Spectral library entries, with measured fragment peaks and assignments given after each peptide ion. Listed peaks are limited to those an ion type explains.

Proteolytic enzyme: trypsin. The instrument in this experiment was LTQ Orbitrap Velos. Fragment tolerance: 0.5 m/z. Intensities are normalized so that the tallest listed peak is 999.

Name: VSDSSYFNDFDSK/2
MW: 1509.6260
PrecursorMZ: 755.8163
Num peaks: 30
234.13 64 y2
349.21 94 y3
389.17 76 b4
458.21 95 b5-H2O
476.31 70 b5
496.28 191 y4
611.32 210 y5
612.31 83 y5 13C
639.39 180 b6
640.41 69 b6 13C
706.51 212 y12++
725.36 657 y6
726.39 250 y6 13C
768.37 130 b7-H2O
786.37 128 b7
855.39 71 y7-NH3
872.36 999 y7
873.36 350 y7 13C
900.35 66 b8
1015.38 121 b9
1035.39 652 y8
1036.42 290 y8 13C
1122.44 379 y9
1123.44 154 y9 13C
1209.44 170 y10
1210.44 108 y10 13C
1277.47 138 b11
1278.43 102 b11 13C
1324.49 198 y11
1325.52 120 y11 13C
Est. probability: 0.99

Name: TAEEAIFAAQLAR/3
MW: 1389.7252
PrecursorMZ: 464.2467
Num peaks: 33
173.10 82 b2
175.09 148 y1
246.10 605 y2
315.26 293 y6++
359.26 630 y3
360.25 122 y3 13C
381.70 298 b7++
388.83 983 y7++
417.33 999 b8++
431.20 85 b4
452.84 961 b9++
487.30 913 y4
488.29 236 y4 13C
502.24 234 b5
503.35 89 b5 13C
541.31 107 y5-NH3
545.50 145 y10++
558.34 826 y5
559.28 244 y5 13C
573.43 885 b11++
608.94 349 b12++
609.96 389 y11++
615.27 919 b6
616.30 276 b6 13C
629.36 433 y6
630.34 130 y6 13C
744.29 76 b7-H2O
762.28 545 b7
763.37 164 b7 13C
776.39 150 y7
833.35 347 b8
834.37 127 b8 13C
1032.42 142 b10
Est. probability: 0.99